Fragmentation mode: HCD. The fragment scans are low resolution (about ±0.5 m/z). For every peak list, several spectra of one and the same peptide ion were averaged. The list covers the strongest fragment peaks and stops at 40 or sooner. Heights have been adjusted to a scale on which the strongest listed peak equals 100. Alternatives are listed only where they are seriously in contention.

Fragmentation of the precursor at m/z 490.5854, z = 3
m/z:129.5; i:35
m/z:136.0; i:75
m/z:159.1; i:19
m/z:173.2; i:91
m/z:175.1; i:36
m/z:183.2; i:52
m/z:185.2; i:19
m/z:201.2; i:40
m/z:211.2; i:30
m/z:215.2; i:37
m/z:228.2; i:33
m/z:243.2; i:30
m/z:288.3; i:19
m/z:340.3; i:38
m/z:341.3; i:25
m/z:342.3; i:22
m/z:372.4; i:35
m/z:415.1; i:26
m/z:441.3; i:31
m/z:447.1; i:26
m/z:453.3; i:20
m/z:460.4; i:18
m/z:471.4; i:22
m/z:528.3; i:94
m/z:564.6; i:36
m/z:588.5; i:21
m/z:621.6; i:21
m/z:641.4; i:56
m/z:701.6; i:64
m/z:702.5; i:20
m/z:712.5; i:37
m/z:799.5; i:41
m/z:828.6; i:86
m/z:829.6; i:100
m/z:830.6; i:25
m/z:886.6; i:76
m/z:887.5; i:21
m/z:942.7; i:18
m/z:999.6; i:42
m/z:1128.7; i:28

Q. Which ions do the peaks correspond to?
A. y1 at 175.1 | y3 at 441.3 | y4 at 528.3 | y5 at 641.4 | y6 at 712.5 | y7 at 799.5 | y8 at 886.6 | y9 at 999.6 | y10 at 1128.7 | y10^2 at 564.6 | y11^2 at 621.6 | y12^3 at 447.1 | b4 at 471.4 | b8 at 829.6 | b9 at 942.7 | b2-18 at 211.2 | b4-18 at 453.3 | a2 at 201.2 | b8 isotope at 830.6 | y8 isotope at 887.5

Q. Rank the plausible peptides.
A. MPLELSSALSHER
Estimated probability: 99%